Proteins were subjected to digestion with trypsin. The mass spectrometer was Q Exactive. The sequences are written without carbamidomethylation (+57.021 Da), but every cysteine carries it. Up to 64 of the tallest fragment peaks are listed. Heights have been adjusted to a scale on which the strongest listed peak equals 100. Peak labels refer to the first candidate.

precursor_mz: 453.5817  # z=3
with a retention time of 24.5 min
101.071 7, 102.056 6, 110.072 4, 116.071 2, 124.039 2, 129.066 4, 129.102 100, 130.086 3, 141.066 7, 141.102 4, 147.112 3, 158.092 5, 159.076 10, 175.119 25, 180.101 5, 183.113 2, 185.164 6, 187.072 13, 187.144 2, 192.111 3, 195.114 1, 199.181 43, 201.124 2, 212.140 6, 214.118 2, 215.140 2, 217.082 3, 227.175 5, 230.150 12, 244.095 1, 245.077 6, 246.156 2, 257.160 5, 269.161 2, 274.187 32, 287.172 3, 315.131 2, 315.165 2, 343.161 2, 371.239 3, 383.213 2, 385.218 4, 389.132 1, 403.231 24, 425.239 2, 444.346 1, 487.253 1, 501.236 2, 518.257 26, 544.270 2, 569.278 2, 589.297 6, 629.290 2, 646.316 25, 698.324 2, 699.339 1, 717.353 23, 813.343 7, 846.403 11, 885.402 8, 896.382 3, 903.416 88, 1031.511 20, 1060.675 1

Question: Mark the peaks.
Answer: 175.119 is y1, 274.187 is y2, 403.231 is y3, 518.257 is y4, 589.297 is y5, 646.316 is y6, 717.353 is y7, 846.403 is y8, 903.416 is y9, 1031.511 is y10, 227.175 is b2, 158.092 is y1-NH3, 257.160 is y2-NH3, 385.218 is y3-H2O, 501.236 is y4-NH3, 629.290 is y6-NH3, 699.339 is y7-H2O, 885.402 is y9-H2O, 199.181 is a2, 101.071 is AG-CO internal, 129.066 is AG internal, 159.076 is GE-CO internal, 187.072 is GE internal, 187.144 is IT-CO internal, 212.140 is TK-H2O internal, 215.140 is IT internal, 217.082 is DE-CO internal, 230.150 is TK internal, 244.095 is GAD internal, 245.077 is DE internal, 269.161 is TKG-H2O internal, 287.172 is TKG internal, 315.131 is GEAG internal, 315.165 is KGE internal, 102.056 is imm E

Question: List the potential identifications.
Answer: LITKGEAGADEVR, 0.99

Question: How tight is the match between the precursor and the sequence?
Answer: Calc. m/z 453.5807, error +2.3 ppm.

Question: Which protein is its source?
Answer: 5'-nucleotidase, C-terminal domain protein (Modular protein) (FUT82_02800, A0A0B7GW18, Treponema phagedenis), residues 52 to 64.